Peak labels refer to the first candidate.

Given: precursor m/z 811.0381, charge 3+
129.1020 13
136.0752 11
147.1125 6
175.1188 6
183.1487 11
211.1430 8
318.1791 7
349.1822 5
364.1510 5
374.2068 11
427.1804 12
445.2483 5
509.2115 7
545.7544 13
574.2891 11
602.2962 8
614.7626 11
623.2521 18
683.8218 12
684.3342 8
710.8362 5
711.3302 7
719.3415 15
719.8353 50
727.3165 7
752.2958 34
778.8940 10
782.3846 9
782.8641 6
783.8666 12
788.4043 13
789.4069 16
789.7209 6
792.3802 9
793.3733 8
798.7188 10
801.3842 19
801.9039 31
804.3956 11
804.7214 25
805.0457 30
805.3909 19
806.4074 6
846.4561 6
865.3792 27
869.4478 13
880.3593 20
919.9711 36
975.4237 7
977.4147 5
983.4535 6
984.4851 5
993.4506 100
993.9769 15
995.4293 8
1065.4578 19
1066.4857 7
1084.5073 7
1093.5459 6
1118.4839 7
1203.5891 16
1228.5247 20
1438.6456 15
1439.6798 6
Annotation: imm(Y) = 136.08, y1 = 175.12, internal-IP-CO = 183.15, internal-IP = 211.14, b3 = 349.18, internal-YAE = 364.15, internal-PIY = 374.21, b4 = 509.21, b10 2+ = 545.75, b11 2+ = 602.30, y10 2+ = 614.76, b5 = 623.25, b12 2+ = 683.82, b13-NH3 2+ = 710.84, y12-NH3 2+ = 711.33, b13 2+ = 719.34, y12 2+ = 719.84, y6 = 752.30, b14 2+ = 783.87, precursor-H2O 3+ = 805.05, y7 = 865.38, b8 = 880.36, b9-H2O = 975.42, y8-NH3 = 977.41, b9 = 993.45, y9 = 1065.46, b11 = 1203.59, y10 = 1228.52, y12 = 1438.65
Peptide: KGYC[+57.0215]NGEAIPIYAEIENC[+57.0215]SSR
Conf.: 99%
PTMs: carbamidomethylation on C4 and carbamidomethylation on C18 | Calculated monoisotopic mass: 2430.0944 Da | Share of listed intensity explained: 57% | Bond coverage: 12 of 20 | Precursor neutral mass: 2430.092 Da

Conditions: Experimental condition: run type: standard. The spectra were recorded with HCD fragmentation. These are synthetic peptides, not a digest.